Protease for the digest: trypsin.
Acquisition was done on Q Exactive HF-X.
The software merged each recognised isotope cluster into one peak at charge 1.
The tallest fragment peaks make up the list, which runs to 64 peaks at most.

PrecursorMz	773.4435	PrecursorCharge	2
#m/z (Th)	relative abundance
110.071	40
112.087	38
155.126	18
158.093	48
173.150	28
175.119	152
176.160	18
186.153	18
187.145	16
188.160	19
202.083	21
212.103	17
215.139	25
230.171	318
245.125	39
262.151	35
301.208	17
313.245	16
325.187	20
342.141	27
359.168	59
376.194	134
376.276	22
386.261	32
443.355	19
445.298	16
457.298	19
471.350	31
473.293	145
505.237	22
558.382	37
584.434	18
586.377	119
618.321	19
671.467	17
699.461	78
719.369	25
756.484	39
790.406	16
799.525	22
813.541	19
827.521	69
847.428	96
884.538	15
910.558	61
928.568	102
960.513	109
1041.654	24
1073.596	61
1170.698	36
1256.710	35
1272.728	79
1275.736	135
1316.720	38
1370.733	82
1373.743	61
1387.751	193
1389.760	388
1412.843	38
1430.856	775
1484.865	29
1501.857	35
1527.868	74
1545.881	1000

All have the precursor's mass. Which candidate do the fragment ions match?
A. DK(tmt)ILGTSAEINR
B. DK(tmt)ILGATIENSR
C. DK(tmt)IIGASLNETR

The answer is B.

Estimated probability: 99%
Ions assigned: 112.09: immonium R-NH3; 158.09: y1-NH3; 175.12: y1; 187.15: TI-CO internal; 202.08: NS internal; 215.14: TI internal; 230.17: cleaved tag; 245.13: y2-NH3; 262.15: y2; 359.17: y3-NH3; 376.19: y3; 443.36: K(tmt)I-CO internal; 445.30: a2; 471.35: K(tmt)I internal; 473.29: b2; 505.24: y4; 558.38: a3; 584.43: K(tmt)IL internal; 586.38: b3; 618.32: y5; 671.47: a4; 699.46: b4; 719.37: y6; 756.48: b5; 790.41: y7; 799.53: a6; 827.52: b6; 847.43: y8; 910.56: b7-H2O; 928.57: b7; 960.51: y9; 1041.65: b8; 1073.60: y10; 1170.70: b9; 1412.84: y11-H2O; 1430.86: y11; 1545.88: prec